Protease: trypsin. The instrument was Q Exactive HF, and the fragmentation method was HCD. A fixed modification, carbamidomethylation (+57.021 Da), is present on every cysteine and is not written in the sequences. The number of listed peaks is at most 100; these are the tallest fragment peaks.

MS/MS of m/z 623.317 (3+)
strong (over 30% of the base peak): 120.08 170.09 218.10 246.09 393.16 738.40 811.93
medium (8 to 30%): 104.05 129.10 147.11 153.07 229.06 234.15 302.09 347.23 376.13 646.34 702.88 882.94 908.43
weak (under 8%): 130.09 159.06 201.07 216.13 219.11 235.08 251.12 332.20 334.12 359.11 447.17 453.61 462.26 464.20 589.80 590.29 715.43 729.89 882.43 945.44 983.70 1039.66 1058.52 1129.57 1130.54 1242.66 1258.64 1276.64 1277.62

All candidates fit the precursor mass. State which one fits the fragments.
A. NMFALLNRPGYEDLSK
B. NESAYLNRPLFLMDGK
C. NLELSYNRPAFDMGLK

Candidate A: NMFALLNRPGYEDLSK. Totals of matched b and y ions: 14 for A, 1 for B and 1 for C.

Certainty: 0.99
Interpreted peaks: 218.10 -> a2 | 811.93 -> y14++ | 738.40 -> y13++ | 246.09 -> b2 | 120.08 -> Imm-F | 393.16 -> b3 | 234.15 -> y2 | 702.88 -> y12++ | 347.23 -> y3 | 646.34 -> y11++ | 147.11 -> y1 | 129.10 -> y1-H2O | 908.43 -> y8 | 229.06 -> b2-NH3 | 104.05 -> Imm-M | 376.13 -> b3-NH3 | 130.09 -> y1-NH3 | 219.11 -> int(FA) | 589.80 -> y10++ | 332.20 -> int(FAL) | 729.89 -> y13-NH3++ | 447.17 -> b4-NH3 | 464.20 -> b4 | 216.13 -> y2-H2O | 1277.62 -> b11 | 462.26 -> y4